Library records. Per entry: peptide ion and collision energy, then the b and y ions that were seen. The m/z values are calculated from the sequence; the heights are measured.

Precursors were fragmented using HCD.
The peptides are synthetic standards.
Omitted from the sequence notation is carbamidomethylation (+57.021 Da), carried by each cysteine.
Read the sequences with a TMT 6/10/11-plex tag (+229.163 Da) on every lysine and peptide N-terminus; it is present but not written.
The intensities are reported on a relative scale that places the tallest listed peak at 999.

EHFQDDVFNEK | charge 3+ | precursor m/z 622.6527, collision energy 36
<pre>
501.230 = 999 b6++
496.272 = 300 b2
619.361 = 290 y3
766.430 = 250 y4
443.716 = 200 b5++
376.276 = 160 y1
386.203 = 160 b4++
505.318 = 150 y2
643.340 = 150 b3
1001.453 = 140 b6
359.213 = 60 b1
550.764 = 50 b7++
322.174 = 40 b3++
248.639 = 30 b2++
865.498 = 30 y5
886.426 = 30 b5
1100.521 = 30 b7
771.399 = 20 b4
980.525 = 20 y6
1095.552 = 20 y7
</pre>

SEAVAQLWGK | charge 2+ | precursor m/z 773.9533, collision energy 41
<pre>
517.282 = 999 b3
446.245 = 839 b2
433.297 = 659 y2
616.350 = 629 b4
815.446 = 500 b6
687.387 = 470 b5
619.377 = 430 y3
376.276 = 320 y1
317.202 = 310 b1
732.461 = 190 y4
928.530 = 150 b7
931.556 = 130 y6
860.519 = 70 y5
1030.625 = 30 y7
1101.662 = 30 y8
1114.609 = 20 b8
1171.631 = 10 b9
1230.704 = 10 y9
</pre>

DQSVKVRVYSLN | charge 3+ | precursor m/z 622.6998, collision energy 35
<pre>
345.197 = 999 b1
133.061 = 699 y1
508.811 = 599 b5++
761.451 = 599 y11++
810.977 = 500 b10++
558.345 = 300 b6++
246.145 = 200 y2
560.288 = 200 b3
867.519 = 200 b11++
473.256 = 100 b2
767.461 = 100 b9++
</pre>

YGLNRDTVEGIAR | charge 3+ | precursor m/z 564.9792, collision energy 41
<pre>
175.119 = 999 y1
667.849 = 729 b10++
416.262 = 609 y4
545.304 = 529 y5
450.255 = 450 b2
745.420 = 440 y7
563.339 = 350 b3
860.447 = 350 y8
639.338 = 320 b9++
644.373 = 270 y6
474.759 = 230 b6++
677.382 = 200 b4
724.391 = 160 b11++
759.909 = 160 b12++
393.234 = 150 b1
650.852 = 150 y12++
1334.690 = 140 b10
246.156 = 130 y2
574.817 = 110 b8++
359.240 = 50 y3
508.778 = 40 y9++
565.799 = 30 y10++
622.341 = 30 y11++
1277.669 = 30 b9
</pre>

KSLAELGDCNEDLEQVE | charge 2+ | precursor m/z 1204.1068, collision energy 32
<pre>
895.953 = 999 b12++
1017.017 = 420 b14++
636.882 = 310 b8++
1081.046 = 280 b15++
952.495 = 240 b13++
838.440 = 200 b11++
987.624 = 170 b5
587.428 = 110 b1
773.919 = 110 b10++
1272.756 = 110 b8
858.581 = 100 b4
1100.708 = 100 b6
787.544 = 80 b3
148.060 = 70 y1
716.897 = 60 b9++
1130.580 = 60 b16++
247.129 = 50 y2
375.187 = 40 y3
674.460 = 40 b2
1157.729 = 40 b7
1546.830 = 20 b10
1790.900 = 20 b12
504.230 = 10 y4
1432.787 = 10 b9
1675.873 = 10 b11
</pre>

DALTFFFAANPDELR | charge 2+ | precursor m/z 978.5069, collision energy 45
<pre>
345.197 = 999 b1
416.234 = 719 b2
175.119 = 519 y1
288.203 = 440 y2
417.246 = 430 y3
529.318 = 400 b3
630.366 = 340 b4
777.434 = 280 b5
924.503 = 130 b6
629.325 = 100 y5
814.405 = 30 y7
885.442 = 30 y8
1071.571 = 30 b7
532.273 = 20 y4
743.368 = 20 y6
1032.511 = 20 y9
1179.579 = 20 y10
1142.608 = 10 b8
</pre>

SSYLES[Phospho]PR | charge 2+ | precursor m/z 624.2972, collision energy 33
<pre>
272.172 = 999 y2
680.382 = 250 b4
175.119 = 240 y1
567.298 = 220 b3
809.424 = 110 b5
404.234 = 80 b2
317.202 = 70 b1
</pre>